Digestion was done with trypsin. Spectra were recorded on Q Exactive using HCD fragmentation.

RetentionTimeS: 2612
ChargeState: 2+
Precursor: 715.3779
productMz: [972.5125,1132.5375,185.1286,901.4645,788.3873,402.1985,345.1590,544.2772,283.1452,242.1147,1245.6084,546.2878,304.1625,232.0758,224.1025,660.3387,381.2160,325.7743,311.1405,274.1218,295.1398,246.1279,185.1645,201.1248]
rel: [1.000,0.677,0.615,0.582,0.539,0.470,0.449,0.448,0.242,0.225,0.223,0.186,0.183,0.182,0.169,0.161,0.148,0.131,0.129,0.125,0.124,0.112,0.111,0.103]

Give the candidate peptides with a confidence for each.
1. AILC[Carbamidomethyl]AIQNLEER, probability 99%

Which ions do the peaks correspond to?
185.1286: b2, 232.0758: internal C[Carbamidomethyl]A, 246.1279: internal LC[Carbamidomethyl]-CO, 274.1218: internal LC[Carbamidomethyl], 304.1625: y2, 345.1590: internal LC[Carbamidomethyl]A, 546.2878: y4, 660.3387: y5, 788.3873: y6, 901.4645: y7, 972.5125: y8, 1132.5375: y9, 1245.6084: y10

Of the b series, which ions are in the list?
b2.

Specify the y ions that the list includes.
y2, y4, y5, y6, y7, y8, y9 and y10.

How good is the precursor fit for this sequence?
The theoretical m/z is 715.3770, which gives an error of +1.2 ppm.

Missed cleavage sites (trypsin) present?
No missed cleavages.